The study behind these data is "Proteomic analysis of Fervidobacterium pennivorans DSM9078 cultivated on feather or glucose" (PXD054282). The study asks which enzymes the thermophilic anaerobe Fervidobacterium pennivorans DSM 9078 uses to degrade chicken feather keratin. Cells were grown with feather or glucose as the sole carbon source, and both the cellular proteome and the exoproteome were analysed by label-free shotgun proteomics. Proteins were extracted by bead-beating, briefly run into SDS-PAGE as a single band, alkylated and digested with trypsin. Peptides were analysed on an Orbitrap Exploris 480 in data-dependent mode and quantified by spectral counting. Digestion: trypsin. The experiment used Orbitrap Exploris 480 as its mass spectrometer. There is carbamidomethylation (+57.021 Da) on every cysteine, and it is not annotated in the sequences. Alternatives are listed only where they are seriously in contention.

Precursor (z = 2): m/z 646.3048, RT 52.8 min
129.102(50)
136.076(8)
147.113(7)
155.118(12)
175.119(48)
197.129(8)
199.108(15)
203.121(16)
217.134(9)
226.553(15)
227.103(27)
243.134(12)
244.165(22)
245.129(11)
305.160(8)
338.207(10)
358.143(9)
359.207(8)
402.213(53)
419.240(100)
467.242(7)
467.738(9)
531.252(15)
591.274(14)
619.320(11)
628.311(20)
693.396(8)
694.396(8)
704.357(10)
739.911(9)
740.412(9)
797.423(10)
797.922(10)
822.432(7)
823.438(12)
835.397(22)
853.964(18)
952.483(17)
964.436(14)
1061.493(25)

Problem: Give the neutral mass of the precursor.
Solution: Neutral mass = 2 × (m/z − 1.00728) = 1290.595 Da.

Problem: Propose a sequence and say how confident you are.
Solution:
#1 VMPEMLSAEER, very strong, 99%

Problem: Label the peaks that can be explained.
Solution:
175.119 y1
1061.493 y9
835.397 y7
203.121 a2
531.252 y9++
964.436 y8
591.274 y5
704.357 y6
358.143 internal MPE